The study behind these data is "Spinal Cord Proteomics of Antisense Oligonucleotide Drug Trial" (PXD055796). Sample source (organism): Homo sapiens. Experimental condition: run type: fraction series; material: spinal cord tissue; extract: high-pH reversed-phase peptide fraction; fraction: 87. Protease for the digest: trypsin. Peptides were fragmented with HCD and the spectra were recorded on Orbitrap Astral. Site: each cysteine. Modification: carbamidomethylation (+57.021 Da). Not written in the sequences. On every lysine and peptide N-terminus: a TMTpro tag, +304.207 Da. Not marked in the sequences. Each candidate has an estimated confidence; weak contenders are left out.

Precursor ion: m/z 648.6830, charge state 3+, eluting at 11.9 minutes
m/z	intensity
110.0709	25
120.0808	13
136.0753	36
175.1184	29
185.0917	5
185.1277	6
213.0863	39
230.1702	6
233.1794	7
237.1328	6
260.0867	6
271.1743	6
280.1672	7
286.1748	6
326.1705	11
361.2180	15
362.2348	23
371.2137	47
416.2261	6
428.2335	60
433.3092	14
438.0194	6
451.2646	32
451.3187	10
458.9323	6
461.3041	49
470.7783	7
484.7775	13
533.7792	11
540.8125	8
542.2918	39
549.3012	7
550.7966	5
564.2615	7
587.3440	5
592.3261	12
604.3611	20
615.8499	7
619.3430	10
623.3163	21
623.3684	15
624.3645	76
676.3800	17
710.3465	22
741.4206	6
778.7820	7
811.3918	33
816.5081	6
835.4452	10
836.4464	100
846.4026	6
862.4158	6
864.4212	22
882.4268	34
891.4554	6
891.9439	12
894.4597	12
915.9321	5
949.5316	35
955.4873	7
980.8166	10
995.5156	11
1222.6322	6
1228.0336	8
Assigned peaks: 136.08 imm Y; 175.12 y1; 185.09 int PD-CO; 185.13 int LA; 213.09 int PD; 260.09 int SGD; 271.17 y2-NH3; 286.17 int LAT; 326.17 int PDL; 362.23 b1; 433.31 a2; 451.26 y3; 461.30 b2; 623.32 y5; 624.36 b3; 710.35 y6; 811.39 y7; 836.45 b5; 864.42 y8-H2O; 882.43 y8; 949.53 b6; 995.52 y9
Peptide matches:
1. GVYPDLLATSGDYLR (confidence 0.99)
Chemical formula: C82[13C]7H139N19[15N]2O27; Theoretical neutral mass: 1943.0325 Da; Intensity explained: 55%; From protein: DDB1- and CUL4-associated factor 7 (DCAF7, P61962); Protein positions: 82-96; Measured neutral mass: 1943.027 Da; Residues the ladder does not order: P4-D5, G11-D12, Y13-L14